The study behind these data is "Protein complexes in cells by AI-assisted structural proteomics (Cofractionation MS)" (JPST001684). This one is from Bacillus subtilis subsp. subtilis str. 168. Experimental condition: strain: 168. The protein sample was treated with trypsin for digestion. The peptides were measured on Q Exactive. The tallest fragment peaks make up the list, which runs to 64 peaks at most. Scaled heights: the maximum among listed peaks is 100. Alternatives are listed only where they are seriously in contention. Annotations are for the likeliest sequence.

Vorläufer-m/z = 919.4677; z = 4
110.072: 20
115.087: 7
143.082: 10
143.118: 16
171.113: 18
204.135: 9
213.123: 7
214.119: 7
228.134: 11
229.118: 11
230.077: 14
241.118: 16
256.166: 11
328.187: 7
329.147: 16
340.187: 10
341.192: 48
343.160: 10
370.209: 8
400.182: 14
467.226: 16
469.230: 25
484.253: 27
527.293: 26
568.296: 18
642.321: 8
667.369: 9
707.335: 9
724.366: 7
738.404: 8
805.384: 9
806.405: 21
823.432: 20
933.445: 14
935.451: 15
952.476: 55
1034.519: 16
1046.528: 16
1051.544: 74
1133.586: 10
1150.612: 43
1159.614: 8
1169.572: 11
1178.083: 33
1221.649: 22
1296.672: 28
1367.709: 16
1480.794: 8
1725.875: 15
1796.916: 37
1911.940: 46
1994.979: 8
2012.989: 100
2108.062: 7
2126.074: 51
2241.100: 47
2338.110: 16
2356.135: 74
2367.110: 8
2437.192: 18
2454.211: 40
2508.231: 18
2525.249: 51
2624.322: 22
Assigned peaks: immonium H = 110.072, a2 = 115.087, b2 = 143.082, int(VA-CO) = 143.118, int(VA) = 171.113, y2 = 204.135, int(PE[+14.0157]-CO) = 213.123, int(VN) = 214.119, int(LN) = 228.134, int(VE) = 229.118, int(ND) = 230.077, int(PE[+14.0157]) = 241.118, b3 = 256.166, int(VEV) = 328.187, int(VND) = 329.147, int(PE[+14.0157]V) = 340.187, y3 = 341.192, int(NDL) = 343.160, b4 = 370.209, int(AVND) = 400.182, y8²⁺ = 467.226, int(PE[+14.0157]VE) = 469.230, b5 = 484.253, y5 = 527.293, int(PE[+14.0157]VEV) = 568.296, y6 = 642.321, int(PE[+14.0157]VEVV) = 667.369, b7-NH3 = 707.335, b7 = 724.366, y7 = 805.384, b8 = 823.432, y8 = 933.445, b9-NH3 = 935.451, b9 = 952.476, b10-NH3 = 1034.519, y9 = 1046.528, b10 = 1051.544, b11-NH3 = 1133.586, b11 = 1150.612, y10 = 1159.614, y21-NH3²⁺ = 1169.572, y21²⁺ = 1178.083, b12 = 1221.649, y11 = 1296.672, y12 = 1367.709, y13 = 1480.794, y15 = 1725.875, y16 = 1796.916, y17 = 1911.940, y18-H2O = 1994.979, y18 = 2012.989, y19-H2O = 2108.062, y19 = 2126.074, y20 = 2241.100, y21-NH3 = 2338.110, y22-NH3 = 2437.192, y22 = 2454.211, y23-NH3 = 2508.231, y23 = 2525.249, y24 = 2624.322
Best hit: AALNNPE[+14.0157]VEVVAVNDLTDANMLAHLLQYDSVHGK
Match probability: 90%
Share of listed intensity explained: 92% | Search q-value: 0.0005 | Source protein: Glyceraldehyde-3-phosphate dehydrogenase 1 (gapA, P09124) | Neutral mass: 3673.842 Da | Order taken from the database: P6-E7, N20-M21, S30-V31, G33-K34